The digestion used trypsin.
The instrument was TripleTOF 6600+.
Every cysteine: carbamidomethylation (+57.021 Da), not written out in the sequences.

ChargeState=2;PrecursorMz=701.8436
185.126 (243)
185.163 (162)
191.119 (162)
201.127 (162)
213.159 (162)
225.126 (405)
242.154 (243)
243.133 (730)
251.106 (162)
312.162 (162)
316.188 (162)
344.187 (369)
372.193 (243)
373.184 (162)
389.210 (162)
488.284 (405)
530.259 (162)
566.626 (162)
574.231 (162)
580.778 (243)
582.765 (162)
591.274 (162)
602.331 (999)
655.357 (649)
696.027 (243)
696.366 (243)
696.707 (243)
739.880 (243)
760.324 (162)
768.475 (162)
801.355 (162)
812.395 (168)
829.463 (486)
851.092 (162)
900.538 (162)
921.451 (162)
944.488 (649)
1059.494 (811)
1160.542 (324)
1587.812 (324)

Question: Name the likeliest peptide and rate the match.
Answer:
* (+42.01)-SLTDDQVNAELR - 0.99

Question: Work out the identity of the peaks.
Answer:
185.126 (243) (unknown)
185.163 (162) (unknown)
191.119 (162) (unknown)
201.127 (162) (unknown)
213.159 (162) (unknown)
225.126 (405) (b2-H2O)
242.154 (243) (unknown)
243.133 (730) (b2)
251.106 (162) (unknown)
312.162 (162) (unknown)
316.188 (162) (a3)
344.187 (369) (b3)
372.193 (243) (unknown)
373.184 (162) (unknown)
389.210 (162) (unknown)
488.284 (405) (y4)
530.259 (162) (y9^2)
566.626 (162) (unknown)
574.231 (162) (b5)
580.778 (243) (y10^2)
582.765 (162) (unknown)
591.274 (162) (unknown)
602.331 (999) (y5)
655.357 (649) (unknown)
696.027 (243) (unknown)
696.366 (243) (unknown)
696.707 (243) (unknown)
739.880 (243) (unknown)
760.324 (162) (unknown)
768.475 (162) (unknown)
801.355 (162) (b7)
812.395 (168) (unknown)
829.463 (486) (y7)
851.092 (162) (unknown)
900.538 (162) (unknown)
921.451 (162) (unknown)
944.488 (649) (y8)
1059.494 (811) (y9)
1160.542 (324) (y10)
1587.812 (324) (unknown)

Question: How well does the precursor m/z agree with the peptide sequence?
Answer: The expected m/z is 701.8441, making the error -0.7 ppm.

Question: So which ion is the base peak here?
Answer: The ion y5 gives the peak at m/z 602.331; it corresponds to the last 5 residues (NAELR), charge 1+.

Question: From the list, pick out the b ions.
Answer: b2, b3, b5 and b7.

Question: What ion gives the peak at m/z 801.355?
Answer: The signal at m/z 801.355 is annotated b7: the first 7 residues (SLTDDQV), charge 1+.